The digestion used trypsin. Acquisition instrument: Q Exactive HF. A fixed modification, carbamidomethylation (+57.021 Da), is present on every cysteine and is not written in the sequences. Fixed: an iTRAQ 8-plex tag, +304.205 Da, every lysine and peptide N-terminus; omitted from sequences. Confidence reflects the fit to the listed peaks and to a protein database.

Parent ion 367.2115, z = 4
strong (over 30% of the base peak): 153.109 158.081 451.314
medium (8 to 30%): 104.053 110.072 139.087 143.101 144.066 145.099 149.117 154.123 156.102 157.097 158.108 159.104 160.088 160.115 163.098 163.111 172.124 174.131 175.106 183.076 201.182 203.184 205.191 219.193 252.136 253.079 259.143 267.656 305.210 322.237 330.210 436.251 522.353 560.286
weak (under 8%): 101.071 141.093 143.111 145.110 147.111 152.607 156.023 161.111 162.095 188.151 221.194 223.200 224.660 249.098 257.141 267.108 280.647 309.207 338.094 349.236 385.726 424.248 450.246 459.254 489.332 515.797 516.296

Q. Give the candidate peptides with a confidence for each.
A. {"MLEEHAK": "98%"}

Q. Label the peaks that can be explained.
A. {"451.314": "y1 +K", "522.353": "y2 +A", "330.210": "y3^2+ +H", "459.254": "y5^2+ +EE", "515.797": "y6^2+ +L", "436.251": "b1 +M", "385.726": "y4-H2O^2+", "450.246": "y5-H2O^2+", "104.053": "Imm-M", "110.072": "Imm-H", "305.210": "cleaved tag", "516.296": "y6^2+ M+1"}

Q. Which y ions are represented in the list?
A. y1, y2, y3, y5 and y6.

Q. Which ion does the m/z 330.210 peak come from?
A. Peak m/z 330.210 -> y3^2+: the last 3 residues (HAK), charge 2+.